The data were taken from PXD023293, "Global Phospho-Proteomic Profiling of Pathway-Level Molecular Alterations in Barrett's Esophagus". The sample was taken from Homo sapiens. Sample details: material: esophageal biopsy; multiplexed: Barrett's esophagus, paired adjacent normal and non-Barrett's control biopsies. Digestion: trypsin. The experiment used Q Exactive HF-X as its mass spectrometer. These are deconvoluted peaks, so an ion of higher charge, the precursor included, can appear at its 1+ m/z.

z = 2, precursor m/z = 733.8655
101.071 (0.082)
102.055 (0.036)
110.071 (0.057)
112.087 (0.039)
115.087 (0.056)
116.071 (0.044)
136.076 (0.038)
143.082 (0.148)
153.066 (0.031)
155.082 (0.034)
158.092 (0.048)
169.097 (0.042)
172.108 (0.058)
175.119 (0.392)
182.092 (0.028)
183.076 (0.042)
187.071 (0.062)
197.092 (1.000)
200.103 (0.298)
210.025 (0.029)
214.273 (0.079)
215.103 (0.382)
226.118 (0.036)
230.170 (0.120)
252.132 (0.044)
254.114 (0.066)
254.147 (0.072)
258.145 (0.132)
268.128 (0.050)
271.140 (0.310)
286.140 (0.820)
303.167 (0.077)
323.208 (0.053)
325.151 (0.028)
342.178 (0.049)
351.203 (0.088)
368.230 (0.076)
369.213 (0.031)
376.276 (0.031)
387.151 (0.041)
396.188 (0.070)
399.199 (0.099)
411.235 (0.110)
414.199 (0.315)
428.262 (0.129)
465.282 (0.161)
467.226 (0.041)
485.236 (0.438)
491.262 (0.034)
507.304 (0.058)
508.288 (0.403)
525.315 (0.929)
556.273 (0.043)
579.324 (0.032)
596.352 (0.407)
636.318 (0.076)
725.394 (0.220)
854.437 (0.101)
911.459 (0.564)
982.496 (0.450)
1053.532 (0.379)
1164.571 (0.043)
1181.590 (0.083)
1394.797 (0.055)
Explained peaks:
175.119: y(1) +R
428.262: y(4) +PGV
525.315: y(5) +P
596.352: y(6) +A
725.394: y(7) +E
854.437: y(8) +E
911.459: y(9) +G
982.496: y(10) +A
1053.532: y(11) +A
1181.590: y(12) +Q
215.103: b(2) +[Acetyl]-TA
286.140: b(3) +A
414.199: b(4) +Q
485.236: b(5) +A
556.273: b(6) +A
158.092: y(1)-17
411.235: y(4)-17
508.288: y(5)-17
579.324: y(6)-17
1164.571: y(12)-17
197.092: b(2)-18
268.128: b(3)-18
396.188: b(4)-18
467.226: b(5)-18
116.071: a(1)
258.145: a(3)
115.087: internal AA-28
143.082: internal AA
155.082: internal PG
169.097: internal AP
172.108: internal AQ-28
187.071: internal GE
200.103: internal AQ
252.132: internal PPG
271.140: internal AAQ
342.178: internal AAQA
351.203: internal PPGV
387.151: internal AGEE
101.071: imm Q
102.055: imm E
112.087: imm R-17
ID: [Acetyl]-TAAQAAGEEAPPGVR
Confidence: high
Molecular formula: C61H99N19O23; Calculated monoisotopic mass: 1465.7161 Da; Mass error: +0.2 ppm; Intensity explained: 87%; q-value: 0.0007; Protein match: Rho-related GTP-binding protein RhoD (RHOD, O00212); Position in protein: 2-16; Protein's organism: Homo sapiens; Order not fixed by the main ion series: T1-A2, P12-V14